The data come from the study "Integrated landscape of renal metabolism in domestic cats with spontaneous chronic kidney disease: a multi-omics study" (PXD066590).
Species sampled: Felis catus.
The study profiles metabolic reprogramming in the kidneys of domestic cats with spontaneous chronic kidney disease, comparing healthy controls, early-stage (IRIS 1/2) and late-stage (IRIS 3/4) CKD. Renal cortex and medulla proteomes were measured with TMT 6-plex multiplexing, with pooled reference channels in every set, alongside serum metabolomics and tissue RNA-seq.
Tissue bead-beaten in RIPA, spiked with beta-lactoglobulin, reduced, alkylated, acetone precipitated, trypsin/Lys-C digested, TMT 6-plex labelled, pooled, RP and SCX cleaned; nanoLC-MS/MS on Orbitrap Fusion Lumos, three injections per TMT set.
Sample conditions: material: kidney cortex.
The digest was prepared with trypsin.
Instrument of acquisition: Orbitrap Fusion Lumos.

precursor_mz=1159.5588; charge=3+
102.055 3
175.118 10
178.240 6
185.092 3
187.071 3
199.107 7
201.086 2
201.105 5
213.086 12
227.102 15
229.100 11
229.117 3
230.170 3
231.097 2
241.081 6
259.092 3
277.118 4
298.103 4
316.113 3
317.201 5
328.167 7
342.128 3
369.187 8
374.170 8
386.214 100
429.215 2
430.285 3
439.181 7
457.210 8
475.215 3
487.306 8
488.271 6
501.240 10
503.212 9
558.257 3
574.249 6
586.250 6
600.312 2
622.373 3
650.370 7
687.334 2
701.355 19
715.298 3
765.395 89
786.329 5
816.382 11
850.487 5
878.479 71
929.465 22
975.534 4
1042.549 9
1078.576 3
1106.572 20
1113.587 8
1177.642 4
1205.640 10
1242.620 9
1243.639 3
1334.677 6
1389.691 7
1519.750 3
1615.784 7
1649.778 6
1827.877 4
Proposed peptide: (+229.16)-SLGYDLPMVEEGEPDPEFEAILDTVDPNR
ID confidence: very high
Calculated mass: 3475.6544 Da
Backbone bonds with an ion: 23 of 28
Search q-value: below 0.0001
Species: Felis catus
Observed mass: 3475.655 Da
Fragment assignments:
ion	m/z
y1	175.118
y3	386.214
y4	501.240
y5	600.312
y6	701.355
y7	816.382
y8	929.465
y9	1042.549
y10	1113.587
y11	1242.620
y12	1389.691
y14	1615.784
y16	1827.877
b1	317.201
b2	430.285
b3	487.306
b4	650.370
b5	765.395
b6	878.479
b7	975.534
b8	1106.572
b9	1205.640
b10	1334.677
b13	1649.778
y3-NH3	369.187
a4	622.373
a6	850.487
a8	1078.576
a9	1177.642
internal-PD-CO	185.092
internal-EG	187.071
internal-EP-CO	199.107
internal-EA	201.086
internal-PM-CO	201.105
internal-PD	213.086
internal-EP	227.102
internal-PM	229.100
internal-DL	229.117
internal-EE-CO	231.097
internal-EE-H2O	241.081
internal-EE	259.092
internal-EF	277.118
internal-EEG-H2O	298.103
internal-EEG	316.113
internal-PMV	328.167
internal-EPD	342.128
internal-PEF	374.170
internal-EPDP	439.181
internal-DLPM	457.210
internal-PEFE	503.212
internal-PEFEA	574.249
internal-PMVEE	586.250
internal-PEFEAI	687.334
imm(E)	102.055
whole tag	230.170